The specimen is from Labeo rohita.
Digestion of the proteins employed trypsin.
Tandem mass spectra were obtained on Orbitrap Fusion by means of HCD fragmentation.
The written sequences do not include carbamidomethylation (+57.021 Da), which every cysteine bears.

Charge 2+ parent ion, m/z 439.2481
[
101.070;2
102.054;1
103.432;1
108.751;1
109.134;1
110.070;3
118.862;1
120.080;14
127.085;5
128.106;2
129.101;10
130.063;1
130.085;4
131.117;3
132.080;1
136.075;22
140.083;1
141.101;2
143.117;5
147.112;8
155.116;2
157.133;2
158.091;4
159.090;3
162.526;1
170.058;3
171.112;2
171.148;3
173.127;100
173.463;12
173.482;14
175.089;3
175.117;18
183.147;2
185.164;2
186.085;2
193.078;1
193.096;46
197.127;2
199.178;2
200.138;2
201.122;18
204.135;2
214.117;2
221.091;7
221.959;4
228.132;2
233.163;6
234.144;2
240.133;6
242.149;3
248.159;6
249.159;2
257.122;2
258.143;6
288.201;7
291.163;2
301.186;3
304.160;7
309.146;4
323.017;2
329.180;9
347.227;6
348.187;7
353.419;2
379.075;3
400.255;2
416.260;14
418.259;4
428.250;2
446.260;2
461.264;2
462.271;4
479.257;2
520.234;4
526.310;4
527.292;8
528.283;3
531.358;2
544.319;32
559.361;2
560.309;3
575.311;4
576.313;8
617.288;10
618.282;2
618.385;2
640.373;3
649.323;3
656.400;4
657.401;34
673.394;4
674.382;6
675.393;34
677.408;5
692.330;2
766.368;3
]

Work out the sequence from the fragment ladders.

The precursor at m/z 439.2481 with charge 2+ has a neutral mass of 876.482 Da.

For the y series, read from the C-terminus and start from water plus a proton (19.018):
y1 175.117: +156.099 = R
y2 288.201: +113.084 = L/I
y3 416.260: +128.059 = Q
y4 544.319: +128.059 = Q
y5 657.401: +113.082 = L/I
What is left from the last y ion to MH+: 220.09 = perhaps G + Y (order unknown)

Putting the steps together: [220.09 Da]LQQLR. This is not a full sequence. Mass does not tell L from I, so L stands for either.

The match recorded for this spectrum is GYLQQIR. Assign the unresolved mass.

GY weighs 220.085, for the gap of 220.09.
The peptide's calculated mass is 876.482 Da.

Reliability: 95%
Peak annotations: {"193.096": "a2", "657.401": "y5", "544.319": "y4", "136.075": "Imm-Y", "175.117": "y1", "416.260": "y3", "527.292": "y4-NH3", "288.201": "y2", "221.091": "b2", "526.310": "y4-H2O", "158.091": "y1-NH3", "640.373": "y5-NH3", "101.070": "Imm-Q"}